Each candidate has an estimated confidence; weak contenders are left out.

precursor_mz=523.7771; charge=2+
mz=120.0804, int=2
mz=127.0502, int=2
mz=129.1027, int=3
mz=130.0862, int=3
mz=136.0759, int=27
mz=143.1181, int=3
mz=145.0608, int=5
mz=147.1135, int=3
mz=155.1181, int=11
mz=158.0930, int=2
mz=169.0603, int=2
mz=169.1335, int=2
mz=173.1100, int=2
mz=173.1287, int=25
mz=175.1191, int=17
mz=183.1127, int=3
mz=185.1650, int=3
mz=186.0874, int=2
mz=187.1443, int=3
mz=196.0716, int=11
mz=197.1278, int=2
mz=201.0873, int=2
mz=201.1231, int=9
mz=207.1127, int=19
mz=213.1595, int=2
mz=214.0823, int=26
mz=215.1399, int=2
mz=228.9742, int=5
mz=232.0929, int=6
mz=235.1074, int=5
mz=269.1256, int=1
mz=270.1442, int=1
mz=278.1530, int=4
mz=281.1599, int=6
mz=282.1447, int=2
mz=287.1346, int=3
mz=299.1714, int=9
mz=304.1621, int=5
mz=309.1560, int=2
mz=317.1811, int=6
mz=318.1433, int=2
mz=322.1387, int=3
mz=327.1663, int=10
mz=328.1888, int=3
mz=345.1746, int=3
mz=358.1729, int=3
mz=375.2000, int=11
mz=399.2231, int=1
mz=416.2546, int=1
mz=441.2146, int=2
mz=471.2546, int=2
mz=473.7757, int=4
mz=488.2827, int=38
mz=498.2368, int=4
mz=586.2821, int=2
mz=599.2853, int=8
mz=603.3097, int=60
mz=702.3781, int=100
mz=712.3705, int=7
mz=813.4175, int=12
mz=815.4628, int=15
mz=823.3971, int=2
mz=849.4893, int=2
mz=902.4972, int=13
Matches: {"GSSIVDLAER": 0.99}
Modifications: none; Elemental formula: C43H75N13O17; Calculated monoisotopic mass: 1045.5404 Da; Matched intensity: 67%; Bonds covered: 8 of 9; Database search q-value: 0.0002; Order taken from the database: G1-S2
Peak assignments: 175.1191 = y1 | 304.1621 = y2 | 375.2000 = y3 | 488.2827 = y4 | 603.3097 = y5 | 702.3781 = y6 | 815.4628 = y7 | 902.4972 = y8 | 145.0608 = b2 | 232.0929 = b3 | 345.1746 = b4 | 158.0930 = y1-17 | 287.1346 = y2-17 | 358.1729 = y3-17 | 471.2546 = y4-17 | 586.2821 = y5-17 | 127.0502 = b2-18 | 214.0823 = b3-18 | 327.1663 = b4-18 | 317.1811 = a4 | 173.1287 = int SI-28 | 183.1127 = int SI-18 | 185.1650 = int IV-28 | 201.0873 = int AE | 201.1231 = int SI | 213.1595 = int IV | 328.1888 = int IVD | 399.2231 = int VDLA
Further peaks fit a co-eluting peptide: AYTLTGYMK/2 at m/z 524.26, with 147.1135 = y1 | 235.1074 = b2 | 278.1530 = y2 | 441.2146 = y3 | 498.2368 = y4 | 599.2853 = y5 | 712.3705 = y6 | 813.4175 = y7

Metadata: The sample was digested using trypsin. The mass spectrometer used was Orbitrap Exploris 480, with HCD as the fragmentation method.